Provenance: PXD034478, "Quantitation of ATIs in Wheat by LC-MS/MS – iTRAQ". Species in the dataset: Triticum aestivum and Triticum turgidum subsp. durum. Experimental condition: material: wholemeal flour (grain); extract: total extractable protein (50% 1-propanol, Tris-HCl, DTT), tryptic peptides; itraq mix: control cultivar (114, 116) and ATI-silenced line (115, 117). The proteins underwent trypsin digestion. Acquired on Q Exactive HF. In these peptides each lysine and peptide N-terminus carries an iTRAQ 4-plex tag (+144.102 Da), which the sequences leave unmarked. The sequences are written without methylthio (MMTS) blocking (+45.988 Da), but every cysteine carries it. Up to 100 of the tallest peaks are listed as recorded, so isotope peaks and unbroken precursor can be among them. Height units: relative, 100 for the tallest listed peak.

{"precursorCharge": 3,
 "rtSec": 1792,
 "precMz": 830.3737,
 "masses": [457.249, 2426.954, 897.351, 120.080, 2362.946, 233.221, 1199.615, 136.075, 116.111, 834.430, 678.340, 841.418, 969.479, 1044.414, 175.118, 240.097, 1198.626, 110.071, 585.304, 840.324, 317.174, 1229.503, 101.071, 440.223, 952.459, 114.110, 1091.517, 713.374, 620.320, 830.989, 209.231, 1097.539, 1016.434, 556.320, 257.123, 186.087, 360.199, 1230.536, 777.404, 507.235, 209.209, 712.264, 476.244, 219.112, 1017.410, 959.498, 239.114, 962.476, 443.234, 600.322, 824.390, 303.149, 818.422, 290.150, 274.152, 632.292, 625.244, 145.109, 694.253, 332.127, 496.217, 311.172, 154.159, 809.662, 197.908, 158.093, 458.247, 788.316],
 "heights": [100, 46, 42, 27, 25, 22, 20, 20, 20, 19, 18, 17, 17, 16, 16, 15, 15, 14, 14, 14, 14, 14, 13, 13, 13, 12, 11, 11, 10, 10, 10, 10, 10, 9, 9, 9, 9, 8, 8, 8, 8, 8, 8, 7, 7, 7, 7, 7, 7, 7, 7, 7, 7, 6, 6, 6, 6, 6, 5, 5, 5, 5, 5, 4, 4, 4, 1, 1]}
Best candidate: ETTCSQGFGQYQQQQQPGQR (very high)
Calculated mass: 2488.0981 Da
Error: +0.5 ppm
Share of listed intensity explained: 54%
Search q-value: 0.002
Observed mass: 2488.099 Da
Order not fixed by the main ion series: G9-Q10, G18-Q19
Matched peaks: y4+ (457.249) | b7+ (897.351) | imm(F) (120.080) | imm(Y) (136.075) | reporter (116.111) | y7+ (841.418) | y8+ (969.479) | b8+ (1044.414) | y1+ (175.118) | y5+ (585.304) | b6+ (840.324) | b10+ (1229.503) | imm(Q) (101.071) | y4-NH3+ (440.223) | y8-NH3+ (952.459) | reporter (114.110) | y6+ (713.374) | y9+ (1097.539) | int QQ (257.123) | int QG (186.087) | y3+ (360.199) | b5+ (712.264) | b3+ (476.244) | y7-NH3+ (824.390) | b1+ (274.152) | b4+ (625.244) | tag ion (145.109) | b5-H2O+ (694.253) | int FGQY (496.217) | y1-NH3+ (158.093)